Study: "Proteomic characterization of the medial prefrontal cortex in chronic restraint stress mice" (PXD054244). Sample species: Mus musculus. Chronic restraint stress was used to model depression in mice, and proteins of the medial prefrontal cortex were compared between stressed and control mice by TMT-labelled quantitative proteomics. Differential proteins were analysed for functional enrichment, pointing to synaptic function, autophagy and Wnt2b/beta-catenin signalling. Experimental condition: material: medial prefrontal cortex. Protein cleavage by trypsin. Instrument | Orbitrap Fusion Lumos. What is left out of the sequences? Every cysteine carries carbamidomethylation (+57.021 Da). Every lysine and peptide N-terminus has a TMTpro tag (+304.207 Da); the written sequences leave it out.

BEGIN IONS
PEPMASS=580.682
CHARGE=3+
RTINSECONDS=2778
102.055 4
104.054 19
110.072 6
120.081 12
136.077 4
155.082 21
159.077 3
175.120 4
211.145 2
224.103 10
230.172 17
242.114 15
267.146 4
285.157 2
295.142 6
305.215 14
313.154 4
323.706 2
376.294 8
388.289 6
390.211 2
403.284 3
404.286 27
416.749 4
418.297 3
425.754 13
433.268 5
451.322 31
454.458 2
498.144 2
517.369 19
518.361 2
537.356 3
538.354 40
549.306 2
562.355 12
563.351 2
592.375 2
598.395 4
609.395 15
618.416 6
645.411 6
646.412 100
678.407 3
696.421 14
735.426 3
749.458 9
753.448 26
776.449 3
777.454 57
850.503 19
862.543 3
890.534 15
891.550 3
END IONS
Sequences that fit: {"VLEMLPGSASK": "99%"}
Molecular formula: C65[13C]14H136N14[15N]4O22S; Calculated mass: 1739.0148 Da; Explained intensity: 81%; Bonds covered: 10 of 10; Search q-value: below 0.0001; Residues the ladder does not order: none
Annotated peaks: 102.055 is immonium E, 104.054 is immonium M, 155.082 is PG internal, 159.077 is SA internal, 211.145 is LP internal, 224.103 is PGS-H2O internal, 242.114 is PGS internal, 305.215 is cleaved tag, 313.154 is PGSA internal, 376.294 is a1, 404.286 is b1, 416.749 is y6-H2O++, 425.754 is y6++, 451.322 is y1, 517.369 is b2, 538.354 is y2, 609.395 is y3, 618.416 is a3, 646.412 is b3, 678.407 is y4-H2O, 696.421 is y4, 735.426 is y5-H2O, 749.458 is a4, 753.448 is y5, 777.454 is b4, 850.503 is y6, 862.543 is a5, 890.534 is b5